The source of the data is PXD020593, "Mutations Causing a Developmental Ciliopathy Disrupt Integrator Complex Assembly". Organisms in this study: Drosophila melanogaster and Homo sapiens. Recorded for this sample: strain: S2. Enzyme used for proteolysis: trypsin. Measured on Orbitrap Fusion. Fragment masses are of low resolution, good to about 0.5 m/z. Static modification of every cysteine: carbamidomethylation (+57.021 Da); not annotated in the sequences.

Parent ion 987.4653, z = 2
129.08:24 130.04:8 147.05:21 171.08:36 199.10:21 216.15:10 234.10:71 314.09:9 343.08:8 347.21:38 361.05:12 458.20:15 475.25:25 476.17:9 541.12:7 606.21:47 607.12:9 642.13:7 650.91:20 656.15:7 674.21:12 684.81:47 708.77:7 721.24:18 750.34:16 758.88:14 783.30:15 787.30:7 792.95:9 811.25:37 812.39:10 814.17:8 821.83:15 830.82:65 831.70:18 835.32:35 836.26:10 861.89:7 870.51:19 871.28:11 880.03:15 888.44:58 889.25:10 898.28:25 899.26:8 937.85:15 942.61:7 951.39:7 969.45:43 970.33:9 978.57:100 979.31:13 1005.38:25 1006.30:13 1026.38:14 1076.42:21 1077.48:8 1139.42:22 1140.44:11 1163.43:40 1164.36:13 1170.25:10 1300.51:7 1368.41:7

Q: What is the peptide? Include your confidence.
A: VVDSGTDHSAGINDMQLSK
Probability correct: 99%

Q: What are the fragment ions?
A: y1-H2O (129.08), y1 (147.05), a2 (171.08), b2 (199.10), y2 (234.10), b3 (314.09), y3 (347.21), b5 or y4-NH3 (458.20), y4 (475.25), y4 isotope (476.17), b6-H2O (541.12), y5 (606.21), y5 isotope (607.12), y12++ (650.91), b7-H2O (656.15), b7 (674.21), b14++ (684.81), y13++ (708.77), y6 (721.24), y14++ (758.88), a8 (783.30), y15++ (787.30), b8 (811.25), b8 isotope (812.39), b16++ (814.17), y16-H2O++ (821.83), y16++ (830.82), y7 (835.32), y7 isotope (836.26), b17-H2O++ (861.89), y17++ (888.44), b9 (898.28), b9 isotope (899.26), y18++ (937.85), b10-H2O (951.39), b10 (969.45), b10 isotope (970.33), parent-H2O++ (978.57), y9 (1005.38), y9 isotope (1006.30), b11 (1026.38), y10 (1076.42), y10 isotope (1077.48), b12 (1139.42), b12 isotope (1140.44), y11 (1163.43), y11 isotope (1164.36), y12 (1300.51), b14 (1368.41)

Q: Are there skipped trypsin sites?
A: None present.

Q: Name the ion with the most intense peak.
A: The peak at m/z 978.57 is assigned to parent-H2O++, which represents the whole peptide after loss of water.